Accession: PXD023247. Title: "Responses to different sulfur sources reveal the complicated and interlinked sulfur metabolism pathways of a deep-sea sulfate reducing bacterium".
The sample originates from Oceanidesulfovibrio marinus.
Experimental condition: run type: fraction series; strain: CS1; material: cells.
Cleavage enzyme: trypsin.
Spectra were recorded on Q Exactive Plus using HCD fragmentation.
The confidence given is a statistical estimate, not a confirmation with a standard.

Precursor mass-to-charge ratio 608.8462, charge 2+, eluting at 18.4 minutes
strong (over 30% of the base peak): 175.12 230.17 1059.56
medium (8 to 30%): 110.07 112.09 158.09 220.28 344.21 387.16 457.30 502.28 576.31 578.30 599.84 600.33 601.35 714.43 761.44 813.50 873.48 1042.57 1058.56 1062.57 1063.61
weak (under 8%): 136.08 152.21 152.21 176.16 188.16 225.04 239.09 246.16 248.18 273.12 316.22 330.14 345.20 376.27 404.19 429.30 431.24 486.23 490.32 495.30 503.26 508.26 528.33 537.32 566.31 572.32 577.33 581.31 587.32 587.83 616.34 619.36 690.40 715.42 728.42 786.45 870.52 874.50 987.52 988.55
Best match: [+229.1629]-NSAVIVGGDR (99%)
PTMs: a TMT 6/10/11-plex tag on the N-terminus
Elemental formula: C48[13C]4H90N15[15N]O17
Calculated monoisotopic mass: 1215.6774 Da
Error: +0.3 ppm
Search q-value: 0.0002
Protein: Phosphotransacetylase family protein (DQK91_02045, A0A6P1ZLQ5)
Organism: Oceanidesulfovibrio marinus
Residues whose order the peaks leave open: G8-D9
Peak assignments: 175.12 y1; 404.19 y4; 503.26 y5; 616.34 y6; 786.45 y8; 873.48 y9; 344.21 b1; 431.24 b2; 502.28 b3; 601.35 b4; 714.43 b5; 813.50 b6; 870.52 b7; 1042.57 b9; 158.09 y1-NH3; 273.12 y2-NH3; 330.14 y3-NH3; 387.16 y4-NH3; 486.23 y5-NH3; 316.22 a1; 599.84 parent-H2O(2+); 600.33 parent-NH3(2+); 112.09 immonium R-NH3; 230.17 whole tag